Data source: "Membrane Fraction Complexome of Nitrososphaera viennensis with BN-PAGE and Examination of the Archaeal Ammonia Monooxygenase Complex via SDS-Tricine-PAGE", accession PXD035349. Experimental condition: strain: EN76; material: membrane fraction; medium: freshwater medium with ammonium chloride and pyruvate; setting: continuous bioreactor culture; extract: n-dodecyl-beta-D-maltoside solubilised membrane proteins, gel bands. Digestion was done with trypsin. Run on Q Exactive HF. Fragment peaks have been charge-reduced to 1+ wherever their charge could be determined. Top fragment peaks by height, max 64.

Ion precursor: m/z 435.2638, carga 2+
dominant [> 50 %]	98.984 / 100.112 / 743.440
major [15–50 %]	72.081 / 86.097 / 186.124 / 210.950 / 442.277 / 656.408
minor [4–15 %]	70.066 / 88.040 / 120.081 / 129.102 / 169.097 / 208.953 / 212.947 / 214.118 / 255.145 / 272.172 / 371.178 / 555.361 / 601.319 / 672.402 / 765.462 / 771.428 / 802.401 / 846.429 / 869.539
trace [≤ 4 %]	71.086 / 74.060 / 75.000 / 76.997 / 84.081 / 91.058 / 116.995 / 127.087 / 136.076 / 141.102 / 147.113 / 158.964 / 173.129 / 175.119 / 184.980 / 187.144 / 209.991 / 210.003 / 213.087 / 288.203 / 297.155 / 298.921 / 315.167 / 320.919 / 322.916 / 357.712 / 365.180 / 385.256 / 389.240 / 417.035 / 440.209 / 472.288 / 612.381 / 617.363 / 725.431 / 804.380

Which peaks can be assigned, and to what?
175.119: y1 +R | 272.172: y2 +P | 385.256: y3 +L | 442.277: y4 +G | 555.361: y5 +L | 656.408: y6 +T | 214.118: b2 +NV | 315.167: b3 +T | 255.145: y2-NH3 | 297.155: b3-H2O | 186.124: a2 | 70.066: immonium P | 72.081: immonium V | 74.060: immonium T | 86.097: immonium L/I

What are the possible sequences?
NVTLGLPR - 99%

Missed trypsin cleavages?
Count: 0.

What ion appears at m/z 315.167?
It is b3 at m/z 315.167: the first 3 residues (NVT), charge 1+.

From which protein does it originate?
Multifunctional fusion protein (rpoA, A0A060HJ87), residues 1023 to 1030.